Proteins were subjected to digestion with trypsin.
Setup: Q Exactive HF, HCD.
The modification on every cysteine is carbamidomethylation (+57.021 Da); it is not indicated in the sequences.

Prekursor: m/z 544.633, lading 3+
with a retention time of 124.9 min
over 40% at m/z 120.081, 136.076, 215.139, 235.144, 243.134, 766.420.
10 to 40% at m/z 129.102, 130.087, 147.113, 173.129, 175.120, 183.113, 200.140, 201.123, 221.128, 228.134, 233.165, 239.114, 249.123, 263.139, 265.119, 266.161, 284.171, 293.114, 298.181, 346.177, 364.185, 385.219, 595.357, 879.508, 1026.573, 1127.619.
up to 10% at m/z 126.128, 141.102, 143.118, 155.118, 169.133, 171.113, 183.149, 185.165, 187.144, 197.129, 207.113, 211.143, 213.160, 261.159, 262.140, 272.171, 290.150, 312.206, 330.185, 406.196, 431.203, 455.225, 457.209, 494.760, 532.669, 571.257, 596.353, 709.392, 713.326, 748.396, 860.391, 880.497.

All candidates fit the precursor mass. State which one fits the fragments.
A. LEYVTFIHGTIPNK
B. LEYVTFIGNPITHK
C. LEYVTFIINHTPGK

Chosen: B (LEYVTFIGNPITHK). The b and y ions that match come to 8 for A, 12 for B and 7 for C.

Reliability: very high, 99%
Fragment ions:
Imm-F 120.081
y1-H2O+ 129.102
y1-NH3+ 130.087
Imm-Y 136.076
internal IG-CO 143.118
y1+ 147.113
internal IG 171.113
internal VT-CO 173.129
internal VT-H2O 183.113
internal PI-CO 183.149
internal VT 201.123
internal PI 211.143
a2+ 215.139
internal TF-CO 221.128
internal FI-CO 233.165
internal YV-CO 235.144
internal TH 239.114
b2+ 243.134
internal TF 249.123
internal FI 261.159
internal YV 263.139
internal EY-CO 265.119
y2-H2O+ 266.161
y2+ 284.171
internal EY 293.114
y5++ 298.181
internal YVT-H2O 346.177
internal YVT 364.185
y3+ 385.219
b3+ 406.196
y5+ 595.357
y6+ 709.392
y7+ 766.420
y8+ 879.508
y9+ 1026.573
y10+ 1127.619